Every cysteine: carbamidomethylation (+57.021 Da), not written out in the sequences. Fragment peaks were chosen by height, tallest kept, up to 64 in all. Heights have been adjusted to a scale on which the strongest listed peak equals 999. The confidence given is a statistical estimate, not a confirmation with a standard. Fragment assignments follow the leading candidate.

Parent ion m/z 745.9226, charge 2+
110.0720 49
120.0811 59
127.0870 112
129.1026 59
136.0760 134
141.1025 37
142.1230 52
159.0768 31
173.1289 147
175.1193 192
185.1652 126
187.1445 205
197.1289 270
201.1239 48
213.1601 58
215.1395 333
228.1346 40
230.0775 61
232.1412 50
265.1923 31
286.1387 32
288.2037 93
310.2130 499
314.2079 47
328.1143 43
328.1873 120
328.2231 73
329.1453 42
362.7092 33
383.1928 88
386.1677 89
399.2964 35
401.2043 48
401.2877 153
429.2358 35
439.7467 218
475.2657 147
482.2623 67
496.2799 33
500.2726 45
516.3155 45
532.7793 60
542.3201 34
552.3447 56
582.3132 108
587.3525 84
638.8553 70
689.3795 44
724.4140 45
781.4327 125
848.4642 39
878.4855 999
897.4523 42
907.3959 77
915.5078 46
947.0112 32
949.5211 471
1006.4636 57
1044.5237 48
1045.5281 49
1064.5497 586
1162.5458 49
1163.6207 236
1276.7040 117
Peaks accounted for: 175.12 is y(1); 288.20 is y(2); 401.29 is y(3); 516.32 is y(4); 587.35 is y(5); 724.41 is y(6); 781.43 is y(7); 878.49 is y(8); 439.75 is y(8)^2; 949.52 is y(9); 475.27 is y(9)^2; 1064.55 is y(10); 532.78 is y(10)^2; 1163.62 is y(11); 582.31 is y(11)^2; 1276.70 is y(12); 638.86 is y(12)^2; 689.38 is y(13)^2; 215.14 is b(2); 328.22 is b(3); 542.32 is b(5); 197.13 is b(2)-18; 310.21 is b(3)-18; 187.14 is a(2); 185.17 is internal LV-28; 213.16 is internal LV; 286.14 is internal VDA; 314.21 is internal TLV; 328.19 is internal LVD; 383.19 is internal VDAP; 429.24 is internal TLVD; 110.07 is imm H
Shortlist:
#1 ITLVDAPGHADLIR, probability 99%
PTMs: none; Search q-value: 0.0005; Measured neutral mass: 1489.831 Da; Residues the ladder does not order: none

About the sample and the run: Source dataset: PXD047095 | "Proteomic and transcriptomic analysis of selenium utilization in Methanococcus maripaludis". The analysed material came from Methanococcus maripaludis. The study asks which genes and proteins of the methanogenic archaeon Methanococcus maripaludis respond to selenium supply. Five replicate cultures grown with selenite (culture 0) were serially passaged eight times in selenium-free medium (cultures 1 to 8), and the proteome and transcriptome of selenium-adequate and selenium-depleted cells were compared. Selenium sources and putative transporter mutants were further tested with a reporter strain. Sample details: strain: JJ (DSM 2067); genome: CP026606; material: cells; medium: McSe medium. Cleavage enzyme: trypsin. Note that the data were acquired on Q Exactive with HCD fragmentation.